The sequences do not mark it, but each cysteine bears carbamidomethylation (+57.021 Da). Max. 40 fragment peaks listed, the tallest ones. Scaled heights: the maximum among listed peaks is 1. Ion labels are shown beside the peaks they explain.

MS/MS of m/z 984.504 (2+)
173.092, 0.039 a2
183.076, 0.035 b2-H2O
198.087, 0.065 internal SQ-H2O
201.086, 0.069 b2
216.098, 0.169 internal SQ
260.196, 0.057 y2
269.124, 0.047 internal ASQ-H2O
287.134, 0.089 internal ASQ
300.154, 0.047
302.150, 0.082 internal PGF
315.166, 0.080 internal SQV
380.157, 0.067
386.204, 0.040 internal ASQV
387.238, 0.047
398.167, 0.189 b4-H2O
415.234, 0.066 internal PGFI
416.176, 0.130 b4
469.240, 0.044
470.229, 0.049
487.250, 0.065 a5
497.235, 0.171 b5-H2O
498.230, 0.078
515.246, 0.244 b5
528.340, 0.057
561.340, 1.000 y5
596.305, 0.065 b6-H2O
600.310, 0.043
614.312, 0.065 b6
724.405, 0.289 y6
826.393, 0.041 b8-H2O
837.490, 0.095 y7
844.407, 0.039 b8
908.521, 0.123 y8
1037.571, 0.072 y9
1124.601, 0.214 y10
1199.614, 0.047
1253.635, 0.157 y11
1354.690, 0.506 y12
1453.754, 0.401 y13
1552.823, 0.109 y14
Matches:
- EASQVVTESEALYPGFIK - 99%
Molecular formula: C89H138N20O30
Theoretical neutral mass: 1966.9888 Da
Backbone bonds with an ion: 12 of 17
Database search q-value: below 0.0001
Source protein: Succinyl-CoA ligase alpha subunit (sucD1, O67729)
Organism: Aquifex aeolicus
Observed mass: 1966.993 Da

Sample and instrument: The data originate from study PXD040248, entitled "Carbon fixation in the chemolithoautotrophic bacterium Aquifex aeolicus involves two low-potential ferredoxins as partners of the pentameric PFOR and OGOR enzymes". Source organism: Aquifex aeolicus. Conditions of this sample: strain: VF5; material: cells; medium: SME mineral medium with thiosulfate under H2/CO2; time: late exponential phase; extract: total protein extract (5% SDS), S-Trap digestion. Digested with trypsin. Fragmentation by HCD; spectra measured on Q Exactive.